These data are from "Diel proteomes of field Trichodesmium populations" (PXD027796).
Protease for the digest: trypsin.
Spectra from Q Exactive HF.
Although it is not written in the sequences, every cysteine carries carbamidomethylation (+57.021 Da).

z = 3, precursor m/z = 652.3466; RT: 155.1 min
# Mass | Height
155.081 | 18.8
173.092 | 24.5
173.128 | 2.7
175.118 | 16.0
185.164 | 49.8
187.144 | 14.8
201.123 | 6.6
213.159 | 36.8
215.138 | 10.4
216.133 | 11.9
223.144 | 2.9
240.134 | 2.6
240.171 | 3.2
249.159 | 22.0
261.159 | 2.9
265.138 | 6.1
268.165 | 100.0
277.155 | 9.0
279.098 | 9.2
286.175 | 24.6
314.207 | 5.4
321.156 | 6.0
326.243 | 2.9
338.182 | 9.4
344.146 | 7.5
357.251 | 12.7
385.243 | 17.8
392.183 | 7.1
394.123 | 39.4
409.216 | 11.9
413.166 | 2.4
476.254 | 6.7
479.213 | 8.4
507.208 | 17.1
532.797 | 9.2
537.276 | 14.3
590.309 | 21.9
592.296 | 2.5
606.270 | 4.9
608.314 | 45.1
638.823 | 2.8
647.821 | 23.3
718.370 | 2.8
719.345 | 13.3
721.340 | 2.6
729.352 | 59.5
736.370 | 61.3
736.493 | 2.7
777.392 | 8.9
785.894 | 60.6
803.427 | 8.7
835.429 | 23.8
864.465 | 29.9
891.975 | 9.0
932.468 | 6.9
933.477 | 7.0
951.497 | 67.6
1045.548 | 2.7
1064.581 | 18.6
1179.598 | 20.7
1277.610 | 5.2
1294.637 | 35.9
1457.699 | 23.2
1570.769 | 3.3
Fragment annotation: y1 +R (175.118), y2 +Y (338.182), y3 +A (409.216), y4 +Q (537.276), y5 +A (608.314), y6 +Q (736.370), y7 +K (864.465), y8 +S (951.497), y8^2 (476.254), y9 +L (1064.581), y9^2 (532.797), y10 +D (1179.598), y10^2 (590.309), y11 +D (1294.637), y11^2 (647.821), y12 +Y (1457.699), y12^2 (729.352), y13 +I (1570.769), y13^2 (785.894), y14^2 +V (835.429), y15^2 +L (891.975), b2 +AT (173.092), b3 +L (286.175), b4 +V (385.243), y2-17 (321.156), y6-17 (719.345), y11-17 (1277.610), b2-18 (155.081), b3-18 (268.165), a4 (357.251), internal LS-28 (173.128), internal LV-28 (185.164), internal TL-28 (187.144), internal LS (201.123), internal LV (213.159), internal TL (215.138), internal SK (216.133), internal IY-28 (249.159), internal IY (277.155), internal YD (279.098), internal TLV (314.207), internal LVI (326.243), internal DDL (344.146), internal IYD (392.183), internal YDD (394.123), internal IYDD (507.208)
Best hit: ATLVIYDDLSKQAQAYR (confidence 0.99)
Modifications: none
Theoretical neutral mass: 1954.0160 Da
Precursor mass error: +1.0 ppm
Cleavages seen: 15 of 16
Precursor neutral mass: 1954.018 Da
Residues whose order the peaks leave open: A1-T2